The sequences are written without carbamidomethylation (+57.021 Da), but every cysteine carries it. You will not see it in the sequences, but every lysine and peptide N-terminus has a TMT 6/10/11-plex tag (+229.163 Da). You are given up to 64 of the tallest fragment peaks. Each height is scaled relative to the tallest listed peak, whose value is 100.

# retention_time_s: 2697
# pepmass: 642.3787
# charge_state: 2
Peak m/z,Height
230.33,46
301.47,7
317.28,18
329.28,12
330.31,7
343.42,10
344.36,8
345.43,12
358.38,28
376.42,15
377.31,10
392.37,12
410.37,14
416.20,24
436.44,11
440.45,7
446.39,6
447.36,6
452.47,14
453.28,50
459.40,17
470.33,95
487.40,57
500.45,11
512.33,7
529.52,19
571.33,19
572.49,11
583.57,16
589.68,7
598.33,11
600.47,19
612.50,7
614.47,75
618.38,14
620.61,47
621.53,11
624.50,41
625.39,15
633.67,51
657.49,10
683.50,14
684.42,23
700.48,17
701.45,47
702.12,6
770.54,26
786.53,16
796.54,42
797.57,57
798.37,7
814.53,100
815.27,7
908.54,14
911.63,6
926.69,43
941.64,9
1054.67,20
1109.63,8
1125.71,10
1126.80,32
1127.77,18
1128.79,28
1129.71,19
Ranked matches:
  QEITLPPTR, 99%
Modifications: only the fixed ones
Molecular formula: C54[13C]4H99N14[15N]O17
Calculated monoisotopic mass: 1282.7448 Da
Precursor error: -1.5 ppm
Cleavages seen: 7 of 8
Species: Mus musculus
Observed mass: 1282.743 Da
Peak labels:
- 470.33: y4
- 583.57: y5 +L
- 797.57: y7 +IT
- 926.69: y8 +E
- 358.38: b1 +Q
- 487.40: b2 +E
- 600.47: b3 +I
- 701.45: b4 +T
- 814.53: b5 +L
- 911.63: b6 +P
- 1109.63: b8 +PT
- 453.28: y4-17
- 683.50: b4-18
- 796.54: b5-18
- 459.40: a2
- 786.53: a5
- 684.42: y6 or b4-17
- 633.67: p-18^2
- 798.37: y7 isotope

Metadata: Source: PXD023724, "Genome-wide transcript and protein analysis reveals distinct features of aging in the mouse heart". Source species: Mus musculus. Cross-sectional aging study of hearts from genetically diverse Diversity Outbred mice at 6, 12 and 18 months of age, combining transcriptome and TMT proteome data to find age-related changes and genetic loci modulating them. Ten mice of mixed age and sex were labelled per TMT 10-plex batch, and each batch was fractionated. Experimental condition: strain: Diversity Outbred; material: heart; mixed in run: 10 mice of ages 6, 12 and 18 months, both sexes. Protein cleavage by trypsin. Acquired on Orbitrap Fusion with CID. Fragment m/z values are accurate only to about 0.5.